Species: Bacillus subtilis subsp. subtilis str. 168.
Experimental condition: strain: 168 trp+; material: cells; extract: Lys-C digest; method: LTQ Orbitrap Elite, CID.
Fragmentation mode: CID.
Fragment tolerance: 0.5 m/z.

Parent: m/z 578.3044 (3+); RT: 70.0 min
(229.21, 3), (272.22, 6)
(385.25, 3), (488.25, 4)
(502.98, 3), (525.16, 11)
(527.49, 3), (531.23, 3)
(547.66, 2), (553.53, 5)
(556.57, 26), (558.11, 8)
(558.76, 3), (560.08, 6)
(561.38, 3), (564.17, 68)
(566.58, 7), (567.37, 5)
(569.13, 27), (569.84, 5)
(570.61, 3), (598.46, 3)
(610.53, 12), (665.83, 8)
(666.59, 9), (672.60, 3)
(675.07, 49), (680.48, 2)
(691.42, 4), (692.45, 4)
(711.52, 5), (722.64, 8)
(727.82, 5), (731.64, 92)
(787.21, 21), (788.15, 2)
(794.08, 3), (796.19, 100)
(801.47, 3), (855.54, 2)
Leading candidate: [+43.0058]-VELENGHTVLAHVSGK
Estimated probability: 80%
Other candidates: none in contention
Precursor neutral mass: 1731.891 Da
Assignments: {"796.19": "y15 2+", "731.64": "y14 2+", "675.07": "y13 2+", "787.21": "y15-H2O 2+ or y15-NH3 2+", "610.53": "y12 2+", "525.16": "y10 2+ or y15-H2O 3+", "665.83": "y13-H2O 2+", "272.22": "b2", "711.52": "y7", "553.53": "y11 2+", "598.46": "y6", "385.25": "b3", "527.49": "y5", "794.08": "b15 2+"}